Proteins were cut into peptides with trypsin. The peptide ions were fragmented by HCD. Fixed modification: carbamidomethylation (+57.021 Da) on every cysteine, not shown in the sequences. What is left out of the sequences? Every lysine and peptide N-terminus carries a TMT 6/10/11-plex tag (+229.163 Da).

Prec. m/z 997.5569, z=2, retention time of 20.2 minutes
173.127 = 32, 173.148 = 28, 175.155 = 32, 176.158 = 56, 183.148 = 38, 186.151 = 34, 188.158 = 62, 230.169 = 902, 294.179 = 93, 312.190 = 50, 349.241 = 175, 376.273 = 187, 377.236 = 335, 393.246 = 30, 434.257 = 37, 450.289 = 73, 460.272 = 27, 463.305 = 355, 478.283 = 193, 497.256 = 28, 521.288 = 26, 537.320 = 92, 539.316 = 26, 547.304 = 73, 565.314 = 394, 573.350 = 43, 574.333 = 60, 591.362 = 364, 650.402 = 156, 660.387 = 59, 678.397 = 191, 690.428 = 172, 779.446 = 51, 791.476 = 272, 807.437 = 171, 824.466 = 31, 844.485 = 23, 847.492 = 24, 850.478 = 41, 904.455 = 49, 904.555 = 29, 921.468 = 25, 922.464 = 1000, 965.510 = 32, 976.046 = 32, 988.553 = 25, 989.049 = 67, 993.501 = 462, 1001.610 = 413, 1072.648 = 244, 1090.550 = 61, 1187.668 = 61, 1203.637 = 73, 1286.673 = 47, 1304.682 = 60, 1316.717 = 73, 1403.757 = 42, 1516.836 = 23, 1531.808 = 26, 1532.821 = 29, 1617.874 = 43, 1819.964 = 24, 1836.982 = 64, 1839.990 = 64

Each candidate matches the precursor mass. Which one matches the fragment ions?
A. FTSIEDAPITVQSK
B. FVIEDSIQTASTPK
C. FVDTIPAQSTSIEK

A, peptide FTSIEDAPITVQSK. b and y ions matched in the spectrum: 24 for A, 3 for B and 3 for C.

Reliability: high, 99%
Identified fragments:
ion	m/z
b_6	922.464
cleaved tag	230.169
b_7	993.501
y_7	1001.610
b_3	565.314
y_3	591.362
y_2	463.305
b_1	377.236
y_5	791.476
y_8	1072.648
b_2	478.283
b_4	678.397
y_1	376.273
a_1	349.241
y_4	690.428
b_5	807.437
a_4	650.402
internal-PIT-H2O	294.179
a_3	537.320
y_10	1316.717
b_3-H2O	547.304
b_9	1203.637
a_2	450.289
precursor-NH3++	989.049
b_8	1090.550
y_9	1187.668
y_3-NH3	574.333
b_10	1304.682
b_4-H2O	660.387
a_5	779.446
internal-PIT	312.190
b_6-H2O	904.455
b_10-H2O	1286.673
y_3-H2O	573.350
y_13	1617.874
b_11	1403.757
a_7	965.510
y_6	904.555
b_12 13C	1532.821
b_2-H2O	460.272
internal-PITVQ	539.316
b_12	1531.808
precursor-H2O++	988.553
y_12	1516.836